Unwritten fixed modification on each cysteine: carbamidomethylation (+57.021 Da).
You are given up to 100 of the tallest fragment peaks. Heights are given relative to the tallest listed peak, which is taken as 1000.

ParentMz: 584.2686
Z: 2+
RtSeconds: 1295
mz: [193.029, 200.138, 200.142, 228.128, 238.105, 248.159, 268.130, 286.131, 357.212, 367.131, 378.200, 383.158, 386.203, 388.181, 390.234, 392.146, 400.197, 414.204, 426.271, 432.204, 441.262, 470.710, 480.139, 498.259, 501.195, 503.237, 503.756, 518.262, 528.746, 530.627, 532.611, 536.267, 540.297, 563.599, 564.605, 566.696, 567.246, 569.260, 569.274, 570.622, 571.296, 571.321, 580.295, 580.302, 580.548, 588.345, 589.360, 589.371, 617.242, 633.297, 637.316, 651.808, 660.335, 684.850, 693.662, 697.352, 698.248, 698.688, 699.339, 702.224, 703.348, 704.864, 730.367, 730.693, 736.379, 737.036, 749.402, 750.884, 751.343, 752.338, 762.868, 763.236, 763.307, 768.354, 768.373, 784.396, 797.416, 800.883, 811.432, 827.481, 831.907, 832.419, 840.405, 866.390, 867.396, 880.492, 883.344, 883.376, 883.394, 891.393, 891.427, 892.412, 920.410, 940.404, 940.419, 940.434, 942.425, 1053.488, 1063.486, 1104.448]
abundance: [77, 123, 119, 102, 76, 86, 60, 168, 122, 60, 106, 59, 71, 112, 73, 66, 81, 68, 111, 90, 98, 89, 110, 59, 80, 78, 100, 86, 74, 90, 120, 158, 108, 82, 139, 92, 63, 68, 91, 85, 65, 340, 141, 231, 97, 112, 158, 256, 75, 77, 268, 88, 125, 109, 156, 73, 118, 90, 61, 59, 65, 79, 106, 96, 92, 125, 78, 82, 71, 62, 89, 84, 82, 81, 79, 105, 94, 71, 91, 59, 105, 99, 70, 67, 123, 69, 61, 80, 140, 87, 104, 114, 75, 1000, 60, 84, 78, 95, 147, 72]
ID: NLGDMTSSNTK
Conf.: near certain, 99%
Modified residues: none
Molecular formula: C45H78N14O20S
Theoretical neutral mass: 1166.5238 Da
Precursor error: -0.9 ppm
Explained intensity: 21%
Backbone bonds with an ion: 7 of 10
Taxon: Candidatus Lokiarchaeum
Observed mass: 1166.523 Da
Order not shown by the fragments: S7-N9, T10-K11
Fragment ions: {"y9": 940.404, "y6": 637.316, "y5": 536.267, "a2": 200.138, "y10": 1053.488, "y4-17": 432.204, "y9^2+": 470.710, "y2": 248.159, "y5-18": 518.262, "y7": 768.354, "y8": 883.376, "b3-17": 268.130, "b4-17": 383.158}

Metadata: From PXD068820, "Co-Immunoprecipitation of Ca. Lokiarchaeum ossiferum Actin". The sample was sourced from Candidatus Lokiarchaeum ossiferum. Experimental condition: material: formaldehyde-crosslinked cell lysate; treatment: IgG beads (control); extract: immunoprecipitation, on-bead digest. Proteins were subjected to digestion with trypsin. Which instrument? timsTOF HT.